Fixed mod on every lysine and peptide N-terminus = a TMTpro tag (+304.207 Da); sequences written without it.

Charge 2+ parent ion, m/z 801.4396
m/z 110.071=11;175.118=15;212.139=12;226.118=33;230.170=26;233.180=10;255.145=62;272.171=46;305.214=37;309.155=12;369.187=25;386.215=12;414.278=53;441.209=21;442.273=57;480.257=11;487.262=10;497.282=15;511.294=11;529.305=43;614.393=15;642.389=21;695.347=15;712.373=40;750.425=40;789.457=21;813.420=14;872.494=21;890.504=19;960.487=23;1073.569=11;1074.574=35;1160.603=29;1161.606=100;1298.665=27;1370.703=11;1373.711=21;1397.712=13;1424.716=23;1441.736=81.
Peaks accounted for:
imm. H: 110.071
y1: 175.118
int PQ: 226.118
y2-NH3: 255.145
y2: 272.171
tag ion: 305.214
y3-NH3: 369.187
y3: 386.215
a1: 414.278
int PQTN: 441.209
b1: 442.273
y4: 487.262
b2-H2O: 511.294
b2: 529.305
a3: 614.393
b3: 642.389
y6-NH3: 695.347
y6: 712.373
b4: 789.457
y7: 813.420
b5-H2O: 872.494
b5: 890.504
y8: 960.487
y9: 1073.569
y10: 1160.603
What it could be:
1. HSIFTPQTNPR, very strong, 99%
PTMs: only the fixed ones
Chemical formula: C65[13C]7H113N19[15N]2O20
Precursor error: +0.0 ppm
Share of listed intensity explained: 60%
Bonds covered: 9 of 10
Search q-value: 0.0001
Organism: Mus musculus
Precursor neutral mass: 1600.865 Da
Stretches of unproven order: P6-Q7

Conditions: The sample was obtained from Mus musculus. The sample: strain: C57BL/6J; genotype: wild type; mixed in run: ages 6, 15, 24 and 30 months. The protease used was trypsin. Acquired on Orbitrap Fusion Lumos.